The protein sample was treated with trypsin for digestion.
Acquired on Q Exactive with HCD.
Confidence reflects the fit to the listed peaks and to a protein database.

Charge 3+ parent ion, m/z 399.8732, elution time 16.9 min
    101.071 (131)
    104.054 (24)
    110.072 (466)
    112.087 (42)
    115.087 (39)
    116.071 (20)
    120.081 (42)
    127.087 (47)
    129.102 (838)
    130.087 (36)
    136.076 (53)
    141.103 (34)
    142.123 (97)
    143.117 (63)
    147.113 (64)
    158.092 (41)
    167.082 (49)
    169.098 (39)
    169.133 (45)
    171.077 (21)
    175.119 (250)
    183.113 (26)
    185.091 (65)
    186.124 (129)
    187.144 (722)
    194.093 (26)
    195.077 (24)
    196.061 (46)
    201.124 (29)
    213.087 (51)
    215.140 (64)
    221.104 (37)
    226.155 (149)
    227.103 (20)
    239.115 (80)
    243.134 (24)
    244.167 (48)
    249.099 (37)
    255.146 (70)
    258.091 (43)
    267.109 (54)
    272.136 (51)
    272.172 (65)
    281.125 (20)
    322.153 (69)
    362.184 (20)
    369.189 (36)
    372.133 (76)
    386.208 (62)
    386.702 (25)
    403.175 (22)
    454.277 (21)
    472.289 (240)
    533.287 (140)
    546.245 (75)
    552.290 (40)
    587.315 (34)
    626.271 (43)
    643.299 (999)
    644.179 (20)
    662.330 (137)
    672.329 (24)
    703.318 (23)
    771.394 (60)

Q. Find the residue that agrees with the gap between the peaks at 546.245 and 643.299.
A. The gap comes to 97.054. The residue that fits is proline (P), residue mass 97.053.

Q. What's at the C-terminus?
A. Arginine, i.e. R.

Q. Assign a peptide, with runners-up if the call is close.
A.
* TIDPKPC(cam)NPR (confidence 99%)

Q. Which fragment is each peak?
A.
ion	m/z
imm. R-NH3	112.087
y1-NH3+	158.092
y1+	175.119
a2+	187.144
b2+	215.140
y2-NH3+	255.146
y2+	272.172
y5++	322.153
y3-NH3+	369.189
internal PC(cam)N	372.133
y4+	546.245
y5-NH3+	626.271
y5+	643.299
y6+	771.394